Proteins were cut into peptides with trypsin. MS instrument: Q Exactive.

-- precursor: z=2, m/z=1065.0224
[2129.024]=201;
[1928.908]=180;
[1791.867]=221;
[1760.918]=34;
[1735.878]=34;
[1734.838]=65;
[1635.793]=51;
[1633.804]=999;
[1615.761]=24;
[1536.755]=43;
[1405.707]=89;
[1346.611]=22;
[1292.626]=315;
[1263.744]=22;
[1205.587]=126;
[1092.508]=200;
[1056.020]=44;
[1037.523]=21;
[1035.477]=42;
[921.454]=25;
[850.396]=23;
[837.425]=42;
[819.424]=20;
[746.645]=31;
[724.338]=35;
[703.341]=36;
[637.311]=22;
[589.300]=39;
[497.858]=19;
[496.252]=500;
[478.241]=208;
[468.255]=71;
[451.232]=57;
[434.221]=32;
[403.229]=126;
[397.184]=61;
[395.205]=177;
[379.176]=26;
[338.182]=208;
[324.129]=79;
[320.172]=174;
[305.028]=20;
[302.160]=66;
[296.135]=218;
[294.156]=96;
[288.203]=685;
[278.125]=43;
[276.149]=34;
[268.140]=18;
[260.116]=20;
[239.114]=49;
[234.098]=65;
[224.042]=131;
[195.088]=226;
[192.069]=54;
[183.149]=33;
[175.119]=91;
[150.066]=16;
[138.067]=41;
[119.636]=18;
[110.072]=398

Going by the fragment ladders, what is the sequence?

The precursor at m/z 1065.0224, charge 2+, has a neutral mass of 2128.030 Da.

Start at 19.018 (water plus a proton) and follow the y series from the C-terminus:
y1 175.119: +156.101 = R
y2 288.203: +113.084 = L/I
y3 403.229: +115.026 = D
y(n) 589.300: +186.071 = a gap, perhaps W, or A + D, or E + G
y(n) 703.341: +114.041 = N
y(n) 850.396: +147.055 = F
y(n) 1035.477: +185.081 = a gap, perhaps A + N, or G + Q
y(n) 1092.508: +57.031 = G
y(n) 1205.587: +113.079 = L/I
y(n) 1292.626: +87.039 = S
y(n) 1405.707: +113.081 = L/I
y(n) 1536.755: +131.048 = M
y(n) 1633.804: +97.049 = P
y(n) 1734.838: +101.034 = T
y(n) 1791.867: +57.029 = G
y(n) 1928.908: +137.041 = H
Delta (MH+ - last y): 200.13 = a gap, perhaps L/I + S, or T + V

Start at 1.007 (a proton) and follow the b series from the N-terminus:
b(n) 338.182: +337.175 = a gap, left open
b(n) 395.205: +57.023 = G
b(n) 496.252: +101.047 = T
b(n) 724.338: +228.086 = a gap, perhaps M + P, or N + N
b(n) 837.425: +113.087 = L/I

These steps get as far as [gap 200.13]HGTPMLSLG[gap 185.081]FN[gap 186.071]DLR, leaving the gaps open. Read L as L or I.

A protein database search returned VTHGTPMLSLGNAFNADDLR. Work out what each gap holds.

200.13 = VT (calculated 200.116)
185.081 = NA (calculated 185.080)
186.071 = AD (calculated 186.064)
Peptide mass: 2128.037 Da (calculated).

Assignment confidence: 0.99
Matched peaks: y1 (175.12), y2 (288.20), y3 (403.23), y5 (589.30), y6 (703.34), y7 (850.40), y8 (921.45), y9 (1035.48), y10 (1092.51), y11 (1205.59), y12 (1292.63), y13 (1405.71), y14 (1536.76), y15 (1633.80), y16 (1734.84), y17 (1791.87), y18 (1928.91), b3 (338.18), b4 (395.21), b5 (496.25), b7 (724.34), b8 (837.43), y15-H2O (1615.76), b3-H2O (320.17), b5-H2O (478.24), b8-H2O (819.42), a5 (468.26), parent-H2O(2+) (1056.02), int. HG (195.09), int. TH (239.11), int. THG-H2O (278.13), int. THG (296.14), int. THGT (397.18), immonium H (110.07)